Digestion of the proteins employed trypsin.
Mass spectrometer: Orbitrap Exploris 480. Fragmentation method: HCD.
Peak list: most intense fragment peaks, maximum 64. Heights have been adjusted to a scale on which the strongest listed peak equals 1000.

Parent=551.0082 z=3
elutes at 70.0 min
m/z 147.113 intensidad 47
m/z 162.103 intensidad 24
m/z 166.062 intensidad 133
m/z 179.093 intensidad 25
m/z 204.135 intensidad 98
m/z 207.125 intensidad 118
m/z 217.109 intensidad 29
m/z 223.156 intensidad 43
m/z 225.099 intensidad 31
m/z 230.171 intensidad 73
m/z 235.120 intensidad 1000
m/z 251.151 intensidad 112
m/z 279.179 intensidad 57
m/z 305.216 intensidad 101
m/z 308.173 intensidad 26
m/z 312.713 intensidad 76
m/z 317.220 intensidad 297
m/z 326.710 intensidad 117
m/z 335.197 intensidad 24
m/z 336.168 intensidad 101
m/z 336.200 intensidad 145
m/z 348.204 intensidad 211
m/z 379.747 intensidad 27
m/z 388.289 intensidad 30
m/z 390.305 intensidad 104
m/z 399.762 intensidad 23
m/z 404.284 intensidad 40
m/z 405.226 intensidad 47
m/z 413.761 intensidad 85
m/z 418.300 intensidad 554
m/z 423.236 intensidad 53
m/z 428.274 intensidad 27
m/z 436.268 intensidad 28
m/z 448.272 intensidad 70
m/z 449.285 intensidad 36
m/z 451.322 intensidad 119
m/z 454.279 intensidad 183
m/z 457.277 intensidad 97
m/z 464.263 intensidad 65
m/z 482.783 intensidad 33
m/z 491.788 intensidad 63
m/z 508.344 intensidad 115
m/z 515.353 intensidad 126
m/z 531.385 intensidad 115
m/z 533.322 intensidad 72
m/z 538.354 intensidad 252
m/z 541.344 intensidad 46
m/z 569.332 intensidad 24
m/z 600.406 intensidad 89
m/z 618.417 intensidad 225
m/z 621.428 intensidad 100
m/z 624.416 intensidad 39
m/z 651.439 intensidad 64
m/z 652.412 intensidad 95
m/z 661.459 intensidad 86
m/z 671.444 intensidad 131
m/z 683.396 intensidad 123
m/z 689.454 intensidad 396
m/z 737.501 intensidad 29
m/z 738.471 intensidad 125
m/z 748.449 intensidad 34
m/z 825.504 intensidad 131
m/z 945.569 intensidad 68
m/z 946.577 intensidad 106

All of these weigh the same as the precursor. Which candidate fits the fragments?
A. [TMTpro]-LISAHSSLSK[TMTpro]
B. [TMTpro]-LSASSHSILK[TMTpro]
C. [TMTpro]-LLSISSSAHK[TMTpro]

(A)
Matched b and y ions: 11 for A, 2 for B and 4 for C.

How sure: 99%
Assignments:
m/z 225.099: int(HS)
m/z 305.216: cleaved tag
m/z 317.220: y3-18^2
m/z 390.305: a1
m/z 413.761: b5^2
m/z 418.300: b1
m/z 448.272: b6-18^2
m/z 451.322: y1
m/z 457.277: b6^2
m/z 491.788: b7-18^2
m/z 531.385: b2
m/z 538.354: y2
m/z 600.406: b3-18
m/z 618.417: b3
m/z 651.439: y3
m/z 661.459: a4
m/z 671.444: b4-18
m/z 689.454: b4
m/z 738.471: y4
m/z 825.504: y5